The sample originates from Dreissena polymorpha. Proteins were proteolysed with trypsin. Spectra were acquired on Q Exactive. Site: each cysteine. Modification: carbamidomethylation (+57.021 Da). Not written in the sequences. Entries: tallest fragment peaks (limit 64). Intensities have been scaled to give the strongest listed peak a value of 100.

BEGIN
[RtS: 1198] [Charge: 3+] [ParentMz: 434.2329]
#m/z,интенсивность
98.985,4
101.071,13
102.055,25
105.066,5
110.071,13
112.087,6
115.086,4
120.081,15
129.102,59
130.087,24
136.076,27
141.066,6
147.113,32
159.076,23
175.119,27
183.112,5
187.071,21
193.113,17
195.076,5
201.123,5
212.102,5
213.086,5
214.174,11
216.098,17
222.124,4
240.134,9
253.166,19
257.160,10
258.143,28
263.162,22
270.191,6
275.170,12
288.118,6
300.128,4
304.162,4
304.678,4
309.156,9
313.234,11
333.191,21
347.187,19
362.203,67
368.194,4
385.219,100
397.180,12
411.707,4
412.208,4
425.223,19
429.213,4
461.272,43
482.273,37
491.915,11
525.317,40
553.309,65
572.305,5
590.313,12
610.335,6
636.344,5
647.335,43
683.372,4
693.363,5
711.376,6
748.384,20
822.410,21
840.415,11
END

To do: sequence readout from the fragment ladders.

Neutral precursor mass: 1299.677 Da, from m/z 434.2329 at charge 3+.

Stepping through the y ions from the C-terminus, beginning from water plus a proton (19.018):
y1 147.113: +128.095 = K
y2 275.170: +128.057 = Q
y3 362.203: +87.033 = S
y4 461.272: +99.069 = V
y5 590.313: +129.041 = E
y6 647.335: +57.022 = G
y7 748.384: +101.049 = T
From the last y ion to the intact peptide (MH+): 552.30 = an open gap

b ions in order from the N-terminus, measured from a proton (1.007):
b2 270.191: +269.184 = perhaps L/I + R (order unknown)
b3 385.219: +115.028 = D
b4 482.273: +97.054 = P
b5 553.309: +71.036 = A
b7 711.376: +158.067 = perhaps A + S, or G + T (order unknown)
b8 840.415: +129.039 = E

The steps fix [gap 269.184]DPATGEVSQK, where a mass stands for residues that they leave open.

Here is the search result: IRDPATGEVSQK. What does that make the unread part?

IR accounts for the 269.184 gap (calc. 269.185).
Peptide mass: 1299.678 Da (calculated).

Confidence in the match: firm, 99%
Fragment ions:
147.113: y1
275.170: y2
362.203: y3
461.272: y4
590.313: y5
647.335: y6
748.384: y7
270.191: b2
385.219: b3
193.113: b3++
482.273: b4
553.309: b5
711.376: b7
840.415: b8
129.102: y1-H2O
130.087: y1-NH3
257.160: y2-H2O
258.143: y2-NH3
572.305: y5-H2O
253.166: b2-NH3
368.194: b3-NH3
636.344: b6-H2O
693.363: b7-H2O
347.187: b7-H2O++
822.410: b8-H2O
411.707: b8-H2O++
525.317: a5
141.066: int(TG-H2O)
159.076: int(TG)
187.071: int(GE)
213.086: int(DP)
216.098: int(SQ)
288.118: int(TGE)
101.071: Imm-Q
102.055: Imm-E
112.087: Imm-R-NH3